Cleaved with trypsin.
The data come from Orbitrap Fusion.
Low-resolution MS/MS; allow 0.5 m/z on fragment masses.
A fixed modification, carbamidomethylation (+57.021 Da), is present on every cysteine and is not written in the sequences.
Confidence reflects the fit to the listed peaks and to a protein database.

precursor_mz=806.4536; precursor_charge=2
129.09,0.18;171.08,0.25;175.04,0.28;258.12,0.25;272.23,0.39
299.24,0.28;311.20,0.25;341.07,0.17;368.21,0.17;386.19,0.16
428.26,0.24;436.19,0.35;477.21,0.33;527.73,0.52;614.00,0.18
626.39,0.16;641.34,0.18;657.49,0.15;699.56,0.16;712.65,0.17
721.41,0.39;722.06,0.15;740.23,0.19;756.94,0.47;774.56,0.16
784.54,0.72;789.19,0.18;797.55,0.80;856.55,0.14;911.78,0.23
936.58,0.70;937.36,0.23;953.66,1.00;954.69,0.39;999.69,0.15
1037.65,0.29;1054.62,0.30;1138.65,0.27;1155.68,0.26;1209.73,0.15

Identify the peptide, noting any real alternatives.
VAQSATTPVMVVRPR (0.99)

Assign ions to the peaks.
y1 175.04, y2 272.23, y3 428.26, y5 626.39, y7 856.55, y8 953.66, y8^2 477.21, y9 1054.62, y9^2 527.73, y10 1155.68, y11^2 614.00, y12^2 657.49, y13^2 721.41, y14^2 756.94, b2 171.08, b3 299.24, b4 386.19, y8-17 936.58, y9-17 1037.65, y10-17 1138.65, y11-17 1209.73, y13-18^2 712.65, b4-18 368.21, b7-18 641.34, precursor-18^2 797.55, y8 iso1 954.69

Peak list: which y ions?
y1, y2, y3, y5, y7, y8, y9, y10, y11, y12, y13 and y14.

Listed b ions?
b2, b3 and b4.